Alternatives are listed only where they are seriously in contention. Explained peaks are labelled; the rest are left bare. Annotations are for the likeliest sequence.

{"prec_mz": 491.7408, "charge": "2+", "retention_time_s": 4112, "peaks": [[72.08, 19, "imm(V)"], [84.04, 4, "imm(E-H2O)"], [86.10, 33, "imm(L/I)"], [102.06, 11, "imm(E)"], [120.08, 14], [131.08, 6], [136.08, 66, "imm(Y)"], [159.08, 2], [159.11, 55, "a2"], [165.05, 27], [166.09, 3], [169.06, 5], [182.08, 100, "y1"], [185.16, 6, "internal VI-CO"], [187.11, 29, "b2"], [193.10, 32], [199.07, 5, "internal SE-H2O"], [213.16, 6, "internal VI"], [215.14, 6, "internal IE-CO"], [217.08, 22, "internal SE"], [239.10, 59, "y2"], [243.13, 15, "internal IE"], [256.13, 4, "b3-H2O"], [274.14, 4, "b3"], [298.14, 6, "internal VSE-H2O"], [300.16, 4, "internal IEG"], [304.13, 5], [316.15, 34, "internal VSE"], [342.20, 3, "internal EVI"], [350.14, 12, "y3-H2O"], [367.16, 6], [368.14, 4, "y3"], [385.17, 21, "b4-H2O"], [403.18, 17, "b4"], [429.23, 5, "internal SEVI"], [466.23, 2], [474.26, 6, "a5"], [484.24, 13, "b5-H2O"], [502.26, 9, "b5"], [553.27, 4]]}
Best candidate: SVSEVIEGY (very high)
Modified residues: none
Calculated monoisotopic mass: 981.4655 Da
Mass error: +1.6 ppm
Intensity explained: 84%
Protein match: T-complex protein 1 subunit theta (CCT8, P50990)
Location: 124-132
Taxon: Homo sapiens
Order taken from the database: S1-V2

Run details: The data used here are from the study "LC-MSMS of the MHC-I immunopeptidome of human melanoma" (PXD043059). The specimen is from Homo sapiens. Experimental condition: extract: MHC class I immunoprecipitated peptides. No digest: the peptides were measured without adding a protease. MS instrument: orbitrap.